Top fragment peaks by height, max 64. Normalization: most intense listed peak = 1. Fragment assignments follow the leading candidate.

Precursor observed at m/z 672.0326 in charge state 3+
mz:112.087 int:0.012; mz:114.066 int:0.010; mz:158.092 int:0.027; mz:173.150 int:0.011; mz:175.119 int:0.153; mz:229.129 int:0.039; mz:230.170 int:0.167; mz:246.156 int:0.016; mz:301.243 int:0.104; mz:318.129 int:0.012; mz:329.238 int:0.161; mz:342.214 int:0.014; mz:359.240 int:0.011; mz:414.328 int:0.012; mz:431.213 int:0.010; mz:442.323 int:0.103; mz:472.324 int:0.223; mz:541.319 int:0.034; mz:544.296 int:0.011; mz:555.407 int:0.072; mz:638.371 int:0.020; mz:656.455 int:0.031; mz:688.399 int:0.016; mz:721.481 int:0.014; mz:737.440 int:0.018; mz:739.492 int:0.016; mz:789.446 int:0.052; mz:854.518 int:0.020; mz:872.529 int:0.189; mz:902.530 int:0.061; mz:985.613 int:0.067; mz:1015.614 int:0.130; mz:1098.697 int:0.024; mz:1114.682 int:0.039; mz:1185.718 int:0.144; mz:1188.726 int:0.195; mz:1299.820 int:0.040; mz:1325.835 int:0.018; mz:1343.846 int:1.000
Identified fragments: 112.087 -> Imm-R-NH3, 158.092 -> y1-NH3+, 175.119 -> y1+, 230.170 -> whole tag, 301.243 -> a1+, 329.238 -> b1+, 541.319 -> b3+, 638.371 -> b4+, 737.440 -> b5+
Best candidate: (+229.16)-VPDPVLEESFQQLQR (confidence 90%)
PTMs: a TMT 6/10/11-plex tag on the N-terminus
Monoisotopic mass: 2013.0734 Da
Error: +1.3 ppm
Matched intensity: 21%
Bond coverage: 5 of 14
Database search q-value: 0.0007
Observed mass: 2013.076 Da

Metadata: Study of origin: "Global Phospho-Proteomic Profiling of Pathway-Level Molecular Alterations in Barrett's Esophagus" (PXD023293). The sample under study is from Homo sapiens. Sample details: material: esophageal biopsy; multiplexed: Barrett's esophagus, paired adjacent normal and non-Barrett's control biopsies. Digestion: trypsin. Instrument = Q Exactive HF-X. Fragment peaks have been charge-reduced to 1+ wherever their charge could be determined.